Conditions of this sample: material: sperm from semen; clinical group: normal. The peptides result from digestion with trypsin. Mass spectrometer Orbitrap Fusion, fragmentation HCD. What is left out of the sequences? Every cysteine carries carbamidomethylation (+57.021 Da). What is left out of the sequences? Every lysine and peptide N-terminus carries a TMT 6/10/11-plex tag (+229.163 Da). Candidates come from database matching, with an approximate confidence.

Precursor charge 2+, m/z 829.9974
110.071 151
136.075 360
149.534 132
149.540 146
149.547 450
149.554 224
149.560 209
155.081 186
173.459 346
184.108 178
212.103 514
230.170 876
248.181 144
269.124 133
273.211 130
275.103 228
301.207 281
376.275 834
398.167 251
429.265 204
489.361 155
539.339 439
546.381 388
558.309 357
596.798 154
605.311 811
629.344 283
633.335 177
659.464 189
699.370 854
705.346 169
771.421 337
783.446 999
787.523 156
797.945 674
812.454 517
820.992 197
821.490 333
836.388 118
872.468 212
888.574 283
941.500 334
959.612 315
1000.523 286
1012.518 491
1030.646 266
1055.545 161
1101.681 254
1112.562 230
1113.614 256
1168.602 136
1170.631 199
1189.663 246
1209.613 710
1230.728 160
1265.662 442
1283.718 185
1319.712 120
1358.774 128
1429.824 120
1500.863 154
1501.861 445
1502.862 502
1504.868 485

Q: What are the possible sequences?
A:
#1 AQEAAATQLGLK [99%]

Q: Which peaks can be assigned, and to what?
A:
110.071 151 unassigned
136.075 360 unassigned
149.534 132 unassigned
149.540 146 unassigned
149.547 450 unassigned
149.554 224 unassigned
149.560 209 unassigned
155.081 186 unassigned
173.459 346 unassigned
184.108 178 unassigned
212.103 514 unassigned
230.170 876 tag ion
248.181 144 unassigned
269.124 133 unassigned
273.211 130 a1+
275.103 228 unassigned
301.207 281 b1+
376.275 834 y1+
398.167 251 unassigned
429.265 204 b2+
489.361 155 y2+
539.339 439 unassigned
546.381 388 y3+
558.309 357 b3+
596.798 154 unassigned
605.311 811 unassigned
629.344 283 b4+
633.335 177 unassigned
659.464 189 y4+
699.370 854 unassigned
705.346 169 unassigned
771.421 337 b6+
783.446 999 unassigned
787.523 156 y5+
797.945 674 unassigned
812.454 517 unassigned
820.992 197 parent-H2O++
821.490 333 parent-NH3++
836.388 118 unassigned
872.468 212 b7+
888.574 283 y6+
941.500 334 unassigned
959.612 315 y7+
1000.523 286 b8+
1012.518 491 unassigned
1030.646 266 y8+
1055.545 161 unassigned
1101.681 254 y9+
1112.562 230 unassigned
1113.614 256 b9+
1168.602 136 unassigned
1170.631 199 b10+
1189.663 246 unassigned
1209.613 710 unassigned
1230.728 160 y10+
1265.662 442 unassigned
1283.718 185 b11+
1319.712 120 unassigned
1358.774 128 y11+
1429.824 120 unassigned
1500.863 154 unassigned
1501.861 445 unassigned
1502.862 502 unassigned
1504.868 485 unassigned

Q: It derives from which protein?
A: Protoporphyrinogen oxidase (PPOX, P50336), residues 393 to 404.

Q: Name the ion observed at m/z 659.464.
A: The ion at m/z 659.464 is y4+, corresponding to the last 4 residues (LGLK), charge 1+.

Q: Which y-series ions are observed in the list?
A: y1, y2, y3, y4, y5, y6, y7, y8, y9, y10 and y11.

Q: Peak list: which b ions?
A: b1, b2, b3, b4, b6, b7, b8, b9, b10 and b11.